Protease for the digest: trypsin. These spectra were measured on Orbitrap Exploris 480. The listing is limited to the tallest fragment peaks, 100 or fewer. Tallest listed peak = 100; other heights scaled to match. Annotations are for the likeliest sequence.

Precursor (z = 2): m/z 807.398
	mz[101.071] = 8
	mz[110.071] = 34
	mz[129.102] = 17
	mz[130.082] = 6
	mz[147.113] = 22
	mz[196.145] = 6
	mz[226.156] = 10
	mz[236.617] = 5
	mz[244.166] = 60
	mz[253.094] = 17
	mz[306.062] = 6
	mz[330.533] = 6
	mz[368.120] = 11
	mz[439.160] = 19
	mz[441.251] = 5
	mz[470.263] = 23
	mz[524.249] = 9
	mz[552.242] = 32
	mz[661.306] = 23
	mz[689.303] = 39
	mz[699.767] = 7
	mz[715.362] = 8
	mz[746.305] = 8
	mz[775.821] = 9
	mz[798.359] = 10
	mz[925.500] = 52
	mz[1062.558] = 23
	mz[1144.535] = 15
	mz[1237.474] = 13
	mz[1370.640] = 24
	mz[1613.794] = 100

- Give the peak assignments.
  parent = 1613.79; y2 = 244.17; y9 = 925.50; b6 = 689.30; immonium H = 110.07; b5 = 552.24; b13 = 1370.64; y10 = 1062.56; a6 = 661.31; y4 = 470.26; y1 = 147.11; b4 = 439.16; b2 = 253.09; y1-H2O = 129.10; b11 = 1144.54; b3 = 368.12; y2-H2O = 226.16; a5 = 524.25; y7 = 715.36

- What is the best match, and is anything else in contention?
  HDDAIHPLSSAPEPK
Probability correct: 99%
Alternative assignments: -

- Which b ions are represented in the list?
  b2, b3, b4, b5, b6, b11 and b13.

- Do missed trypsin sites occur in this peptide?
  No, none.